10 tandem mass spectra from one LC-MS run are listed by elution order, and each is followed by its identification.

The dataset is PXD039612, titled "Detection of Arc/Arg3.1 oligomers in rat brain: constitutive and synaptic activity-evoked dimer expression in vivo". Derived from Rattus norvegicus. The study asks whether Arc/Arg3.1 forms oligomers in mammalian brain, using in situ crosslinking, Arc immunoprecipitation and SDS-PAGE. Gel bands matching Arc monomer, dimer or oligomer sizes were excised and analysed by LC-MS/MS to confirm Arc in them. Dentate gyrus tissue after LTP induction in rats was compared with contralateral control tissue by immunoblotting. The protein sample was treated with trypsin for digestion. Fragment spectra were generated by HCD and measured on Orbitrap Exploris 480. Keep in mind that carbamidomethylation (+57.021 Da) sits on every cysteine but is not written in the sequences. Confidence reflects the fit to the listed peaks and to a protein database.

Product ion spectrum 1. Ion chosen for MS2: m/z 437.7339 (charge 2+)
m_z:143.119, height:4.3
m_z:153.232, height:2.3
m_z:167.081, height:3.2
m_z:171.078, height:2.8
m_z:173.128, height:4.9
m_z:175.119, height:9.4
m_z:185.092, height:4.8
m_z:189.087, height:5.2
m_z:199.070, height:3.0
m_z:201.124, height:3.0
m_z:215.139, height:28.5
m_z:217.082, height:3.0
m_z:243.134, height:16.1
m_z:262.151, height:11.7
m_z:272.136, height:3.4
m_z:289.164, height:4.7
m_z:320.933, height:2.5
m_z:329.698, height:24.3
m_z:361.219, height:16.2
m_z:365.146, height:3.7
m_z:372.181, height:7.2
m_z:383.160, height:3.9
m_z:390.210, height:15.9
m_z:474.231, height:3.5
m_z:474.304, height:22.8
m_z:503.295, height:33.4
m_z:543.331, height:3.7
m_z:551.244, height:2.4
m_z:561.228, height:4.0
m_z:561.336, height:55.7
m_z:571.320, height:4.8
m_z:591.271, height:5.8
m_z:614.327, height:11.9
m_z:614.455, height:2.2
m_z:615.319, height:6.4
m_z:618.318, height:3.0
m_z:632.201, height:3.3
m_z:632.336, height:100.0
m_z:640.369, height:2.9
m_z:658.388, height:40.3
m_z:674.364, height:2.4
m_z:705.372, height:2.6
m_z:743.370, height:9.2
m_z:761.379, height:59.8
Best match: LEELTNR, secure
PTMs: none; Observed mass: 873.453 Da
Ions assigned: 175.119 (y1); 215.139 (a2); 243.134 (b2); 272.136 (y2-NH3); 289.164 (y2); 372.181 (b3); 390.210 (y3); 503.295 (y4); 614.327 (y5-H2O); 632.336 (y5); 743.370 (y6-H2O); 761.379 (y6)

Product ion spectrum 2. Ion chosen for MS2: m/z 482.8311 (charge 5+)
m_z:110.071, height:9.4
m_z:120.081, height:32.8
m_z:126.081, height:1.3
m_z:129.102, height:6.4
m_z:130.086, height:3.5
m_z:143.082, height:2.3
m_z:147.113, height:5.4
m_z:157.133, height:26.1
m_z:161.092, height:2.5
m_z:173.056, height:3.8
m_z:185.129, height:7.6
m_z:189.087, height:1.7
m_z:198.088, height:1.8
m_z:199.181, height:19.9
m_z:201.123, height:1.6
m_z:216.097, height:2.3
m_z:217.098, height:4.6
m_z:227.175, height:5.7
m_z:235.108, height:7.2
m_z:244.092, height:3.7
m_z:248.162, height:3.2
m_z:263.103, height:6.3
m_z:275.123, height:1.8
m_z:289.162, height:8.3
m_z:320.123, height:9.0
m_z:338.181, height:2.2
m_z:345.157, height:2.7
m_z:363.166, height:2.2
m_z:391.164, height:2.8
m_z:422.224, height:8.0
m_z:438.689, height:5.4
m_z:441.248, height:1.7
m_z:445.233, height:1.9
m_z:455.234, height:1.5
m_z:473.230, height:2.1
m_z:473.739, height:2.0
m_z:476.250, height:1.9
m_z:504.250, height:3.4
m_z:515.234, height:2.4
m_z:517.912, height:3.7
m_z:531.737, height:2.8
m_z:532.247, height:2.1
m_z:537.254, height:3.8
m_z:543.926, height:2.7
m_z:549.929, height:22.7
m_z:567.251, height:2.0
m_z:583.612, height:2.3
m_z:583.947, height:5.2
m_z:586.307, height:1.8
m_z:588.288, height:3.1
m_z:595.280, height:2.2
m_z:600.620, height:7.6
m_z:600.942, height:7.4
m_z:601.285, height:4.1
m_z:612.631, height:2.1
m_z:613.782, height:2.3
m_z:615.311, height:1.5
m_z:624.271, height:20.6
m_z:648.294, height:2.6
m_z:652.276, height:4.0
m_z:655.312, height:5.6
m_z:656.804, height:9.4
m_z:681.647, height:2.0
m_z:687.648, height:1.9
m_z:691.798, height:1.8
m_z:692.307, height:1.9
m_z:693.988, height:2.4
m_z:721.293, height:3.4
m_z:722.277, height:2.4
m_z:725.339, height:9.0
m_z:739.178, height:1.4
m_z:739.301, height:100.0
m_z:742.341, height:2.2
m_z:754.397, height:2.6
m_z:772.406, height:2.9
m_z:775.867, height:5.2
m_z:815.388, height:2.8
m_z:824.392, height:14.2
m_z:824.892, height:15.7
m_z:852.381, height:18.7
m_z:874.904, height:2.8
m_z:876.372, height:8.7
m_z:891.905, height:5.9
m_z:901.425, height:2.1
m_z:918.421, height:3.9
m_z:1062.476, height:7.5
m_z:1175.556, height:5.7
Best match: AIFDGASTPTHHLSVHSDDSSTK, secure
PTMs: none; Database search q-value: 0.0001; Observed mass: 2409.119 Da
Ions assigned: 110.071 (H immonium); 120.081 (F immonium); 129.102 (y1-H2O); 130.086 (y1-NH3); 147.113 (y1); 157.133 (a2); 161.092 (internal ST-CO); 173.056 (internal DG); 185.129 (b2); 189.087 (internal ST); 198.088 (internal GAS-H2O); 201.123 (internal LS); 216.097 (internal GAS); 235.108 (internal FD-CO); 244.092 (internal DGA); 248.162 (y2); 263.103 (internal FD); 320.123 (internal FDG); 338.181 (internal HLS); 391.164 (internal FDGA); 422.224 (y4); 438.689 (y8^2+); 473.230 (internal PTHH); 476.250 (a5); 504.250 (b5); 531.737 (y10^2+); 537.254 (y5); 549.929 (y15^3+); 583.612 (y16^3+); 586.307 (internal PTHHL); 588.288 (y11^2+); 612.631 (y17^3+); 648.294 (y12-NH3^2+); 652.276 (y6); 655.312 (y19^3+); 656.804 (y12^2+); 721.293 (y7-H2O); 722.277 (y7-NH3); 725.339 (y13^2+); 739.301 (y7); 775.867 (y14^2+); 815.388 (y15-H2O^2+); 824.392 (y15^2+); 824.892 (y15^2+ isotope); 874.904 (y16^2+); 876.372 (y8); 918.421 (y17^2+); 1062.476 (y10); 1175.556 (y11)

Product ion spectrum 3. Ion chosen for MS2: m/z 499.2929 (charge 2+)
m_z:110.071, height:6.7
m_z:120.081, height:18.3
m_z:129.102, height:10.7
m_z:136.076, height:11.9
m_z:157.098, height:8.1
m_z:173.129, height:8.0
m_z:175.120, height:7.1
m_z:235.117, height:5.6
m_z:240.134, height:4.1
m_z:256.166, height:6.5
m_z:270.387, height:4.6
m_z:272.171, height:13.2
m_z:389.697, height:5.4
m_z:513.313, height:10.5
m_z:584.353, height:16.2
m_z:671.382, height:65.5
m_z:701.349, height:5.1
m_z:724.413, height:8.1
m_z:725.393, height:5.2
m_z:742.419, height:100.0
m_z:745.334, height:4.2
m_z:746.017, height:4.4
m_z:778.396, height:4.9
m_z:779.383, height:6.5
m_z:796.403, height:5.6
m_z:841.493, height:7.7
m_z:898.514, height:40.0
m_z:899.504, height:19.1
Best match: VGVASAQLPR, secure
PTMs: none; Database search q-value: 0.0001; Observed mass: 996.571 Da
Ions assigned: 129.102 (a2); 157.098 (b2); 175.120 (y1); 256.166 (b3); 272.171 (y2); 513.313 (y4); 584.353 (y5); 671.382 (y6); 724.413 (y7-H2O); 725.393 (y7-NH3); 742.419 (y7); 841.493 (y8); 898.514 (y9)

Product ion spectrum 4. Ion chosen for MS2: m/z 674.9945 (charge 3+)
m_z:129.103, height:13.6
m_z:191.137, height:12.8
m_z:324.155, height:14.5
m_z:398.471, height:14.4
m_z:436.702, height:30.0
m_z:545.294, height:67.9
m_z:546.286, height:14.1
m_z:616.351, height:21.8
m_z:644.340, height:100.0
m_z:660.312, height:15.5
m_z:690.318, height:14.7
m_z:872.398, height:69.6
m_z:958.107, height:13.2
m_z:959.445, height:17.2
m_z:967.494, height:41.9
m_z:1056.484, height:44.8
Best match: KLECLPPEPSPDDPDSVK, probable
PTMs: only the fixed ones; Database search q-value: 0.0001; Observed mass: 2021.962 Da
Ions assigned: 129.103 (y1-H2O); 324.155 (internal PPE); 436.702 (y8^2+); 545.294 (y5); 616.351 (a5); 644.340 (b5); 660.312 (y6); 690.318 (y13^2+); 872.398 (y8); 959.445 (y9); 967.494 (b8); 1056.484 (y10)

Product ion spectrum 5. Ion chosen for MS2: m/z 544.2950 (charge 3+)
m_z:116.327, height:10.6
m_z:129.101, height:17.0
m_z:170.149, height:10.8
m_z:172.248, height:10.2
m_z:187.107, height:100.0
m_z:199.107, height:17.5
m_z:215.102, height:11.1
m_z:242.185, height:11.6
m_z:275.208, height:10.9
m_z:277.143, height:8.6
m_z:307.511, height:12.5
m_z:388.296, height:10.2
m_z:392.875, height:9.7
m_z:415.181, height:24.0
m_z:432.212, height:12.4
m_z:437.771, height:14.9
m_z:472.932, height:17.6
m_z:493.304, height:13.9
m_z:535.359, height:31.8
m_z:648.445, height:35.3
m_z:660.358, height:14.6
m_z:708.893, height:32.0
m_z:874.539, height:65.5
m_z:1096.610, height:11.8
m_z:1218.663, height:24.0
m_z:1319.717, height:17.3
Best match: DVPTSEQPELFLKK, secure
PTMs: none; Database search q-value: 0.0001; Protein's organism: Rattus norvegicus; Observed mass: 1629.863 Da
Ions assigned: 129.101 (y1-H2O); 187.107 (a2); 199.107 (internal PT); 215.102 (b2); 242.185 (internal LK); 275.208 (y2); 388.296 (y3); 415.181 (internal PTSE); 437.771 (y7^2+); 472.932 (y12^3+); 535.359 (y4); 648.445 (y5); 660.358 (y11^2+); 708.893 (y12^2+); 874.539 (y7); 1218.663 (y10); 1319.717 (y11)

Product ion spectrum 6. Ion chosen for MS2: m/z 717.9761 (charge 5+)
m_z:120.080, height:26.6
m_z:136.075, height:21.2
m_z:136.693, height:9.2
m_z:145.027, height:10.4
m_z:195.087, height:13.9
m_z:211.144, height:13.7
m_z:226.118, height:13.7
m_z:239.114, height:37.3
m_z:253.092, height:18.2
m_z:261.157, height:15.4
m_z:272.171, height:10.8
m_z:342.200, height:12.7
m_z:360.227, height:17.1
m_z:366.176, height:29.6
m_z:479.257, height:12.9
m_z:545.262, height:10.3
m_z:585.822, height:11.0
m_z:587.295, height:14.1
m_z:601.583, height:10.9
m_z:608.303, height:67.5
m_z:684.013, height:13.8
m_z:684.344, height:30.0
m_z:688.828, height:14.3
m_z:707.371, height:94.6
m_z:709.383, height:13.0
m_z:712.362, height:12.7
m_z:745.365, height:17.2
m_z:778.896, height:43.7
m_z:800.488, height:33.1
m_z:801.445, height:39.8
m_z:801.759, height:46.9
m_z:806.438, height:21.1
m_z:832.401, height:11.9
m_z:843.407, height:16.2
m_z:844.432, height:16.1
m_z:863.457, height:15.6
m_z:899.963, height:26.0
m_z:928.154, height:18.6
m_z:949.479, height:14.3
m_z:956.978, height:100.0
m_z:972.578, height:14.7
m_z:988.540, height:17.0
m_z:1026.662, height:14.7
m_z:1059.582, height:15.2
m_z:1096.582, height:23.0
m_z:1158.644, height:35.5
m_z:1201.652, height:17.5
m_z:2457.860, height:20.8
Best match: DHIIEVVGSSM[Oxidation]PLIGDHQDEDKQLIVELVVNK, probable
PTMs: oxidation on M11; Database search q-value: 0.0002; Protein's organism: Rattus norvegicus; Observed mass: 3584.844 Da
Ions assigned: 253.092 (b2); 261.157 (y2); 342.200 (internal IEV); 360.227 (y3); 366.176 (b3); 479.257 (b4); 608.303 (b5); 707.371 (b6); 800.488 (y7); 801.445 (y21^3+); 806.438 (b7); 863.457 (b8); 1026.662 (y9); 1096.582 (y19^2+); 1201.652 (y21^2+)

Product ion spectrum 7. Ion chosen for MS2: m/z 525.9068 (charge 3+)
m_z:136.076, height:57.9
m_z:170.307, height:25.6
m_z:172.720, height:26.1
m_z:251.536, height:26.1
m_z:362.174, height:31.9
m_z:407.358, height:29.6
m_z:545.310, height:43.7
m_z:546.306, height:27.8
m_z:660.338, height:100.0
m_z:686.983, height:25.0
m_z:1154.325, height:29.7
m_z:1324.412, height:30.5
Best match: VDFEFDYDGPLMK, probable
PTMs: none; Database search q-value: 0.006; Protein's organism: Rattus norvegicus; Observed mass: 1574.699 Da
Ions assigned: 136.076 (Y immonium); 362.174 (b3); 545.310 (y5); 660.338 (y6)

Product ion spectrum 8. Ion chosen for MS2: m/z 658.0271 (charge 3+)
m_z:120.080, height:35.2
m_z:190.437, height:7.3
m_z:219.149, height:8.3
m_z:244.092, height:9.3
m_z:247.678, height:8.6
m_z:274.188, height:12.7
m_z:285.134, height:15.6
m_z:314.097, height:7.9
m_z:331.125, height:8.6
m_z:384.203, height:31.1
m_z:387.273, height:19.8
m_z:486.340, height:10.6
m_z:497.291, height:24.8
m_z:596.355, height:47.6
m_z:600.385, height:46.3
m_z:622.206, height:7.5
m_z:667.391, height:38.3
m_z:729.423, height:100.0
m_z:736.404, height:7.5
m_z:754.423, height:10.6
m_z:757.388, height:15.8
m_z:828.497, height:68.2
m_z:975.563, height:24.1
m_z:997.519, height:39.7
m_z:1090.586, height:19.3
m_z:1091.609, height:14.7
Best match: FHVLVASQDFVENVLVR, secure
PTMs: none; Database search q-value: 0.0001; Protein's organism: Rattus norvegicus; Observed mass: 1971.059 Da
Ions assigned: 120.080 (F immonium); 244.092 (internal QD); 274.188 (y2); 285.134 (b2); 331.125 (internal SQD); 384.203 (b3); 387.273 (y3); 486.340 (y4); 497.291 (b4); 596.355 (b5); 600.385 (y5); 667.391 (b6); 729.423 (y6); 736.404 (b7-H2O); 754.423 (b7); 828.497 (y7); 975.563 (y8); 997.519 (b9); 1090.586 (y9)

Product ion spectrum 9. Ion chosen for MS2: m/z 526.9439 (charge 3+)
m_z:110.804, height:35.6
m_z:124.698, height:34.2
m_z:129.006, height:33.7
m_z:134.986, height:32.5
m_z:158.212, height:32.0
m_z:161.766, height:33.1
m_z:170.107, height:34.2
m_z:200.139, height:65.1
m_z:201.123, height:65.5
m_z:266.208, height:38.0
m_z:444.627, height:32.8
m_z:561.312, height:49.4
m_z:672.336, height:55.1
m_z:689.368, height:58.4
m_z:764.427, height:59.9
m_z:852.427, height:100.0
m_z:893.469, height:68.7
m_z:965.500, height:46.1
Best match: NIGESILYQWVEK, probable
PTMs: none; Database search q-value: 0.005; Protein's organism: Rattus norvegicus; Observed mass: 1577.810 Da
Ions assigned: 200.139 (a2); 201.123 (internal SI); 561.312 (y4); 672.336 (y5-NH3); 689.368 (y5); 852.427 (y6); 965.500 (y7)

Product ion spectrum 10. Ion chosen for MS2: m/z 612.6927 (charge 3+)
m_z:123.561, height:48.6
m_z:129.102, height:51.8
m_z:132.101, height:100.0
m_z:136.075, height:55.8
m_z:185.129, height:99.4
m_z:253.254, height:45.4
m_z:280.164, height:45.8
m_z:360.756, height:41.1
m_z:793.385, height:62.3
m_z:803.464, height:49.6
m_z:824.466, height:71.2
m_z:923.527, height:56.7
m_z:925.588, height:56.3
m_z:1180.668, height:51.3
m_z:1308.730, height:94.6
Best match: IALENQLEQLRPVTVL, probable
PTMs: none; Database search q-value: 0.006; Protein's organism: Rattus norvegicus; Observed mass: 1835.056 Da
Ions assigned: 132.101 (y1); 185.129 (b2); 803.464 (b14^2+); 925.588 (y8); 1308.730 (b11)